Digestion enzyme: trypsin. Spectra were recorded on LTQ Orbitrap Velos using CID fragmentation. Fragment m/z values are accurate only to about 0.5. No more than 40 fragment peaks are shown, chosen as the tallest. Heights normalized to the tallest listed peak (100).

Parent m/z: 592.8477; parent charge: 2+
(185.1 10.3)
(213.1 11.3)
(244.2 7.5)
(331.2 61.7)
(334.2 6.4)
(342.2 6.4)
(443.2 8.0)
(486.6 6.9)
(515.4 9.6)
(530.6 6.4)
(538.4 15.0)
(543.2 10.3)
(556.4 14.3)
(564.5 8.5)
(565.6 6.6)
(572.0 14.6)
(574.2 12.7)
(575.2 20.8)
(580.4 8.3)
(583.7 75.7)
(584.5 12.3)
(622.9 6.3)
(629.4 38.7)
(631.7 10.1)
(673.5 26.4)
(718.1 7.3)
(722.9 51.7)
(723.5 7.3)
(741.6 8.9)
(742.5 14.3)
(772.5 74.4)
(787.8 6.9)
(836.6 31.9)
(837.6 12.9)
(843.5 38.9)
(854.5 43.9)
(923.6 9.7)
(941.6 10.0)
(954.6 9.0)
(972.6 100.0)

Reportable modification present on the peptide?
Modifications to report: none.

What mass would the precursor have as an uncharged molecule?
By the relation M = (m/z − 1.00728) × 2, M is 1183.681 Da.

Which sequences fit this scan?
VIETINALSPK
Certainty: 0.99
Other contenders: n/a

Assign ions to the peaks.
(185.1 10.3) a2
(213.1 11.3) b2
(244.2 7.5) y2
(331.2 61.7) y3
(334.2 6.4) unknown
(342.2 6.4) b3
(443.2 8.0) b4
(486.6 6.9) unknown
(515.4 9.6) y5
(530.6 6.4) unknown
(538.4 15.0) b5-H2O
(543.2 10.3) unknown
(556.4 14.3) b5
(564.5 8.5) unknown
(565.6 6.6) unknown
(572.0 14.6) unknown
(574.2 12.7) unknown
(575.2 20.8) unknown
(580.4 8.3) unknown
(583.7 75.7) parent-H2O++
(584.5 12.3) unknown
(622.9 6.3) unknown
(629.4 38.7) y6
(631.7 10.1) unknown
(673.5 26.4) unknown
(718.1 7.3) unknown
(722.9 51.7) unknown
(723.5 7.3) b7-H2O
(741.6 8.9) b7
(742.5 14.3) y7
(772.5 74.4) unknown
(787.8 6.9) unknown
(836.6 31.9) b8-H2O
(837.6 12.9) b8-H2O iso1
(843.5 38.9) y8
(854.5 43.9) b8
(923.6 9.7) b9-H2O
(941.6 10.0) b9
(954.6 9.0) y9-H2O
(972.6 100.0) y9

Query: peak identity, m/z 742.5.
The signal at m/z 742.5 is annotated y7: the last 7 residues (INALSPK), charge 1+.

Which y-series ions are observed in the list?
y2, y3, y5, y6, y7, y8 and y9.

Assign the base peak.
The peak at m/z 972.6 comes from y9, that is, the last 9 residues (ETINALSPK), charge 1+.